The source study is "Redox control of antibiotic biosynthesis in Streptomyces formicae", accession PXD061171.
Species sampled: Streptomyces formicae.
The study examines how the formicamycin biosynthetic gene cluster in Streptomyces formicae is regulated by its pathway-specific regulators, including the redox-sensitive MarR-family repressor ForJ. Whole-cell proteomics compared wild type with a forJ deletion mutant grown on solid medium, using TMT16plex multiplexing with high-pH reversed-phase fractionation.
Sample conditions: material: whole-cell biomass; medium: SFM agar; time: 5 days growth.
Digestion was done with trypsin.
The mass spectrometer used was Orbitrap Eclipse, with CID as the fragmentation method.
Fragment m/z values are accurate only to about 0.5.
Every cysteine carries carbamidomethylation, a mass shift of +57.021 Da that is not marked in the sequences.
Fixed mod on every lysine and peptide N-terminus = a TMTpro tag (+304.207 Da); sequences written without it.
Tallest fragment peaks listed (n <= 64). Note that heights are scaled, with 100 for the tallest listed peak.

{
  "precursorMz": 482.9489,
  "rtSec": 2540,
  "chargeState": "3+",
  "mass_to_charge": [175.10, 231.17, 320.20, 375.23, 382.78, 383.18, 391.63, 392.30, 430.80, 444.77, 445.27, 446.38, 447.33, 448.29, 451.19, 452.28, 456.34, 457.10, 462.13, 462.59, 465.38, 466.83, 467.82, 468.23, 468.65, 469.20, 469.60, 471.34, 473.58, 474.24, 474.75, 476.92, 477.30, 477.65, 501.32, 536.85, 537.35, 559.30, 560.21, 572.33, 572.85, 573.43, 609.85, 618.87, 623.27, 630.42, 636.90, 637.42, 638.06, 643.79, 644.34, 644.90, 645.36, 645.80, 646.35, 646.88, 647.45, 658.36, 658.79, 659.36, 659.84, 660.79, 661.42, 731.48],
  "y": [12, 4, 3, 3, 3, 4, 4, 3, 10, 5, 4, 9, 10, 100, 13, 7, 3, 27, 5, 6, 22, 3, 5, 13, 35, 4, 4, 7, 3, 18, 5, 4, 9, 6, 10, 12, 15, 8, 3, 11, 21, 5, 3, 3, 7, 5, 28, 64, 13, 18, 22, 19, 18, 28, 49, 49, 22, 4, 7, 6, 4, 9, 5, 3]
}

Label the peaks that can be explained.
b10(2+) (636.90); y9(2+) (465.38); b8(2+) (536.85); y1 (175.10); b9(2+) (572.33); b7(2+) or b2-17 (501.32); parent-18(3+) (477.30); y4 (446.38); y5 (559.30); b6(2+) (444.77); y6 (630.42); y5 13C (560.21); y7 (731.48); y3 (375.23)

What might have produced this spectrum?
RGPTTALAAER - near certain, 99%

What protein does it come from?
Protein kinase domain-containing protein (KY5_4863, A0A291QDU4), residues 421 to 431.

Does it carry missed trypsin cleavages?
The missed-cleavage count is 1, with no cut after R1.

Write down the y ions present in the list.
y1, y3, y4, y5, y6, y7 and y9.